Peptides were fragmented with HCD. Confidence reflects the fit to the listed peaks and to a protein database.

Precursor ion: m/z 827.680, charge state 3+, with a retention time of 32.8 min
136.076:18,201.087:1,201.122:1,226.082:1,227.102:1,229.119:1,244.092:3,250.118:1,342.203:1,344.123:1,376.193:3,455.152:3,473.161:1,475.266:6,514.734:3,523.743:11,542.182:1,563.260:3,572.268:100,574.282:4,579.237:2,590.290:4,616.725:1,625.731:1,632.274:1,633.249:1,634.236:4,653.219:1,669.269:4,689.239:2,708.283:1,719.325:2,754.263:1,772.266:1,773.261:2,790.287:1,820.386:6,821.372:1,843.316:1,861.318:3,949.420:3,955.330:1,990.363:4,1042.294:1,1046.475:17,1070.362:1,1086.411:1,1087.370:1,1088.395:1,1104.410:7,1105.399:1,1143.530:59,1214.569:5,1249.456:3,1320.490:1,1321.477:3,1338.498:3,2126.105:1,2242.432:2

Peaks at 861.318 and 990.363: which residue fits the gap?
It works out to 129.045, which fits glutamate (E) (residue mass 129.043).

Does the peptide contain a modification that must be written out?
The answer is no.

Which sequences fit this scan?
ENNDSETAENYAPPETEDVSNR, very strong

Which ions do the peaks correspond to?
572.268 (y10++), 1143.530 (y10), 136.076 (imm(Y)), 1046.475 (y9), 523.743 (y9++), 1104.410 (b10), 820.386 (y7), 475.266 (y4), 1214.569 (y11), 669.269 (internal PPETED), 990.363 (b9), 590.290 (y5), 455.152 (b4-H2O), 563.260 (y10-H2O++), 244.092 (b2), 376.193 (y3), 514.734 (y9-H2O++), 949.420 (y8), 1338.498 (b12), 861.318 (b8), 1321.477 (b12-NH3), 1249.456 (b11-H2O), 719.325 (y6), 689.239 (b6), 773.261 (b7-NH3), 790.287 (b7), 772.266 (b7-H2O), 542.182 (b5-H2O), 1087.370 (b10-NH3), 226.082 (b2-H2O), 227.102 (internal PE), 201.087 (internal AE), 843.316 (b8-H2O), 1086.411 (b10-H2O), 1320.490 (b12-H2O), 344.123 (internal NND), 473.161 (b4)

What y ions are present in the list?
y3, y4, y5, y6, y7, y8, y9, y10 and y11.